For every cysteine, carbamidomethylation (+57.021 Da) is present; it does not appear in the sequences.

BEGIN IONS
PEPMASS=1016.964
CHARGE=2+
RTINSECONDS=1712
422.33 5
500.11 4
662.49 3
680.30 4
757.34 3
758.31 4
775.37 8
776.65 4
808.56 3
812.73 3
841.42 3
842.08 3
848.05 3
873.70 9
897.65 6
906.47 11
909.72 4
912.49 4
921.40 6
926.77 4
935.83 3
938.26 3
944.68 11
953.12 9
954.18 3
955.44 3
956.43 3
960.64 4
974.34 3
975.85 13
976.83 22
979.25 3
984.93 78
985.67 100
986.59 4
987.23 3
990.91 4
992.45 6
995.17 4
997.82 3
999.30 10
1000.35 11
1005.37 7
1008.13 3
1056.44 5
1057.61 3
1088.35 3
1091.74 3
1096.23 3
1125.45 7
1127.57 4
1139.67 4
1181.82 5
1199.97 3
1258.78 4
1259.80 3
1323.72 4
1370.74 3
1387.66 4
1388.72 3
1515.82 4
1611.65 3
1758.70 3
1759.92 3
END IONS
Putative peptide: SAETEKEMATM[Oxidation]KEEFQK
How sure: 99%
Chemical formula: C84H137N21O33S2; Monoisotopic mass: 2031.9129 Da; Explained intensity: 20%; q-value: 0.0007; Measured neutral mass: 2031.913 Da
Fragment assignments: y3 (422.33) | b5-18 (500.11) | y5-18 (662.49) | y5 (680.30) | b7-18 (757.34) | b7 (775.37) | y6 (808.56) | y14^2 (873.70) | b8 (906.47) | y7 (955.44) | prec-18^2 (1008.13) | y8 (1056.44) | y8 isotope (1057.61) | y9 (1127.57) | y10 (1258.78) | y10 isotope (1259.80) | y11-17 (1370.74) | y11 (1387.66) | y11 isotope (1388.72) | y12 (1515.82) | b14 (1611.65) | b15 (1758.70)

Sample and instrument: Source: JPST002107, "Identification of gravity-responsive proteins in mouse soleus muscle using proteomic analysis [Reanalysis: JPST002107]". The sample comes from Mus musculus. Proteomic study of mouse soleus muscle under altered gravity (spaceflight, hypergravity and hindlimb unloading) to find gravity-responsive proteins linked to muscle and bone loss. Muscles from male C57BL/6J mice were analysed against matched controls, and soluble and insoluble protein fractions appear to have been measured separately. The proteins had been digested by trypsin. For these measurements the instrument was LTQ Orbitrap Elite. Fragment m/z values are accurate only to about 0.5.